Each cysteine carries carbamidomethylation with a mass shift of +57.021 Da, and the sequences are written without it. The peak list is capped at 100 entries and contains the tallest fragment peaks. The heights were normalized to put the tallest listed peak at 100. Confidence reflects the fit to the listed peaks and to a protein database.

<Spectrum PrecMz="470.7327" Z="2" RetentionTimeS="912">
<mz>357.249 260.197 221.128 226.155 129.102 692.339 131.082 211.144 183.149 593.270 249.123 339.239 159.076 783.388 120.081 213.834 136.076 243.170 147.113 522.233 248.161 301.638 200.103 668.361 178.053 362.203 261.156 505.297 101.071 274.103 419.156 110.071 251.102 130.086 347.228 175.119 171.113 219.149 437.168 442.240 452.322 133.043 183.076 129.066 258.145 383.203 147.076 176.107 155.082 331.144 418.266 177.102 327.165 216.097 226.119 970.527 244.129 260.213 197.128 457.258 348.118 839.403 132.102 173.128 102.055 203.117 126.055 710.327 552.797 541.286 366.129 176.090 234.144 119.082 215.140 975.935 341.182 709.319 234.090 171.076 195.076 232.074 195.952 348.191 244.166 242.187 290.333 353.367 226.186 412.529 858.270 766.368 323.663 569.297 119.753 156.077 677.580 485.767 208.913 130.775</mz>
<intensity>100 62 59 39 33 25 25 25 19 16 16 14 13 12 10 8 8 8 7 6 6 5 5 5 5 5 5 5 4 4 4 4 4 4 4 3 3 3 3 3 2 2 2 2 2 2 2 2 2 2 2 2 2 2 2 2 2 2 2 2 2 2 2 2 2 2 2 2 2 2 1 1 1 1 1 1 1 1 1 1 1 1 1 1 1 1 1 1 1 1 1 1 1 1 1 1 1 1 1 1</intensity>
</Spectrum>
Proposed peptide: TFVACTNK
Confidence: 99%
Alternatives: none found
Monoisotopic mass: 939.4484 Da
Bonds covered: 7 of 7
Species: Xenopus laevis
Residues whose order the peaks leave open: none
Explained peaks: 120.081: Imm-F, 129.102: y1-H2O, 130.086: y1-NH3, 133.043: Imm-C(cam), 147.113: y1, 221.128: a2, 244.129: y2-NH3, 249.123: b2, 261.156: y2, 331.144: int VAC, 348.191: b3, 362.203: y3, 522.233: y4, 593.270: y5, 692.339: y6, 839.403: y7

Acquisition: Taxonomy: Xenopus laevis. Digestion: trypsin. Acquired on Q Exactive HF-X with HCD.